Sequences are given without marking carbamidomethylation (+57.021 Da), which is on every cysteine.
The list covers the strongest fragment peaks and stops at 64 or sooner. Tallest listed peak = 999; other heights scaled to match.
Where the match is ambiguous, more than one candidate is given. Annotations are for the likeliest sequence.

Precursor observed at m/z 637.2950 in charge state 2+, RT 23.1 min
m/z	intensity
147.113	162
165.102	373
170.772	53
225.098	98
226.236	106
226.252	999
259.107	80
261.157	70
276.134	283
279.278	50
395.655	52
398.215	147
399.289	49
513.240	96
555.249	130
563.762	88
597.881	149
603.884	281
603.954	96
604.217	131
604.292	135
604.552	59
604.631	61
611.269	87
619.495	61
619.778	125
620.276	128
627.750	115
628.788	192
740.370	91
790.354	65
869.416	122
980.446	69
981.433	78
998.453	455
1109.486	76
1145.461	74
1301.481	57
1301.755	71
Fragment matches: 147.113 -> y1, 261.157 -> y2, 398.215 -> y3, 513.240 -> y4, 740.370 -> y6, 869.416 -> y7, 998.453 -> y8, 563.762 -> y9++, 276.134 -> b2, 980.446 -> y8-H2O, 981.433 -> y8-NH3, 555.249 -> y9-NH3++, 259.107 -> b2-NH3, 628.788 -> p-NH3++
Likeliest peptide: FQEENLDHNK
Est. probability: 0.99
Modifications: none | Calculated mass: 1272.5735 Da | Precursor error: +1.5 ppm | Explained intensity: 37% | Stretches of unproven order: N5-L6

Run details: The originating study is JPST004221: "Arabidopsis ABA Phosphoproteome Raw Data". Sample organism: Arabidopsis thaliana. Experimental condition: strain: Col-0; genotype: wild type; material: root; treatment: abscisic acid (ABA); dose: 50 µM; time: 0 min; extract: phosphopeptide enrichment (HAMMOC). Proteolysis: trypsin. Acquired on Q Exactive with HCD.